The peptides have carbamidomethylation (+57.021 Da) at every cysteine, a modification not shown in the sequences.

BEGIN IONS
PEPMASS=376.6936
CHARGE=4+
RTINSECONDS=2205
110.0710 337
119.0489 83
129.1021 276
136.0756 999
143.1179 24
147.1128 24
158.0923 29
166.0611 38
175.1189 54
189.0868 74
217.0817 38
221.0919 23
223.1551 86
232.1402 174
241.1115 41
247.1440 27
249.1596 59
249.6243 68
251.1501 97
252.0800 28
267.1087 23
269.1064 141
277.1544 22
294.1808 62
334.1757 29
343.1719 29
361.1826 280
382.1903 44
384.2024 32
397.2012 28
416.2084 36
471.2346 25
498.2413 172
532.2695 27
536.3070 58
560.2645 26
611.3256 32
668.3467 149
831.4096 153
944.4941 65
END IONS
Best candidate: YKMHLYGLHEGR, confident, 99%
Theoretical neutral mass: 1502.7453 Da
Mass error: +0.0 ppm
Share of listed intensity explained: 81%
Cleavages seen: 8 of 11
Order not shown by the fragments: Y1-H4
What each peak is: y1 175.1189, y2 232.1402, y3 361.1826, y4 498.2413, y4^2 249.6243, y5 611.3256, y6 668.3467, y7 831.4096, y7^2 416.2084, y8 944.4941, b4 560.2645, y1-NH3 158.0923, y3-H2O 343.1719, y4-NH3^2 241.1115, y9-H2O^2 532.2695, int(YG) 221.0919, int(HL-CO) 223.1551, int(LY-CO) 249.1596, int(HL) 251.1501, int(HE) 267.1087, int(MH) 269.1064, int(LY) 277.1544, int(LYG) 334.1757, int(MHL) 382.1903, int(KMH) 397.2012, int(HLYG) 471.2346, imm(H) 110.0710, imm(Y) 136.0756

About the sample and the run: The sample was obtained from Homo sapiens. Recorded for this sample: clinical group: histologically normal; time: adult; material: rectum; extract: basic reversed-phase peptide fractionation; method: basic reversed-phase fractionation, LTQ Orbitrap Elite; fraction: 16. The enzyme used for digestion was trypsin. The spectra were recorded with HCD fragmentation.